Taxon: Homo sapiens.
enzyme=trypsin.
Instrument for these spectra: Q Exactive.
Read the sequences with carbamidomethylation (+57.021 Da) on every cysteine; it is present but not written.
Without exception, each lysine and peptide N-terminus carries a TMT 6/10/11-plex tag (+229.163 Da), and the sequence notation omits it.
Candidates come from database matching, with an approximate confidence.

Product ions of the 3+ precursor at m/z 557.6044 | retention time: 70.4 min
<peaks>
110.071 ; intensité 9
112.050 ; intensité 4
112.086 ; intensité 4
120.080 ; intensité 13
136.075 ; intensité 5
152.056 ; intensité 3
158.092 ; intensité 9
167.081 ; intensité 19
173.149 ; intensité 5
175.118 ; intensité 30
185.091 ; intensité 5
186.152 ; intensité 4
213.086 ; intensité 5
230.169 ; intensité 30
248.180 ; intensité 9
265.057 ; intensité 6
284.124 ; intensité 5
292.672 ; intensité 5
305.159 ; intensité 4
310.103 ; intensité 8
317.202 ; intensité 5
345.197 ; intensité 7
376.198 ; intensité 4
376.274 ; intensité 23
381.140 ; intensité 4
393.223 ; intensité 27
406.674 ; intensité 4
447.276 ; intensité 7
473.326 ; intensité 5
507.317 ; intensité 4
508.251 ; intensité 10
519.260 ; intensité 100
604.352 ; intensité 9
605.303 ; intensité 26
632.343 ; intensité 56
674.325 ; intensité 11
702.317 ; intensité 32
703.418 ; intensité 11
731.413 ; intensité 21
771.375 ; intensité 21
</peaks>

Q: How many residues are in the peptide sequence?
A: 13 amino acid residues.

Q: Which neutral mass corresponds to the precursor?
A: First m/z − 1.00728, then × 3: 1669.791 Da.

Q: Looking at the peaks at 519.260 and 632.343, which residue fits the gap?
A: The distance between the peaks is 113.083, which fits the residue mass of leucine or isoleucine (L/I), 113.084.

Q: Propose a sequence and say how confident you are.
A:
1. SSDLVAPS(ph)PDAFR (very high)

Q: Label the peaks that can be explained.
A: imm. R-NH3 at 112.086; imm. F at 120.080; y1-NH3 at 158.092; y1 at 175.118; internal PD-CO at 185.091; internal PD at 213.086; intact tag at 230.169; internal PS(ph) at 265.057; internal PDA at 284.124; y2-NH3 at 305.159; b1 at 317.202; y3-NH3 at 376.198; y3 at 393.223; y4 at 508.251; b3 at 519.260; a4 at 604.352; y5 at 605.303; b4 at 632.343; y6-H3PO4 at 674.325; a5 at 703.418; b5 at 731.413; y7-H3PO4 at 771.375

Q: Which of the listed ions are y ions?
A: y1, y3, y4 and y5.